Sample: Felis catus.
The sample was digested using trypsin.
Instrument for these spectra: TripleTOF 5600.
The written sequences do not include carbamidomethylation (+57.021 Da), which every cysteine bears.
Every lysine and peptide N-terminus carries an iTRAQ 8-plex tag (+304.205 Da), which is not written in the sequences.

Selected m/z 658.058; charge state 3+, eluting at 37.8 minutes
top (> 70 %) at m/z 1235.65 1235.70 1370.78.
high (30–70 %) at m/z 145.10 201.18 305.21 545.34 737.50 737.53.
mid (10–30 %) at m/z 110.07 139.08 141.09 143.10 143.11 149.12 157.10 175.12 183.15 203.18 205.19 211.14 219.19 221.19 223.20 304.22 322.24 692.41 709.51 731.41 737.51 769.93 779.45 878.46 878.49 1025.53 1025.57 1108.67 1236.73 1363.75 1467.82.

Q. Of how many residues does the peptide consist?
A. It contains 12 residues.

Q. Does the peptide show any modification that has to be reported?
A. Nope.

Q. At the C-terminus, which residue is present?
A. Arginine [R].

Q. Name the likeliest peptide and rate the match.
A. KPLFFGEGTVLR
Confidence in the match: very strong, 99%

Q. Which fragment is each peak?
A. {"y1": 175.12, "whole tag": 305.21, "y5": 545.34, "a1": 709.51, "y7": 731.41, "b1": 737.51, "y8": 878.46, "y9": 1025.53, "y11": 1235.70, "b8-NH3": 1467.82}

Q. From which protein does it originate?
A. Cytosolic purine 5'-nucleotidase (NT5C2, A0ABI7W0A3), residues 327 to 338.

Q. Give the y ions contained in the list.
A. y1, y5, y7, y8, y9 and y11.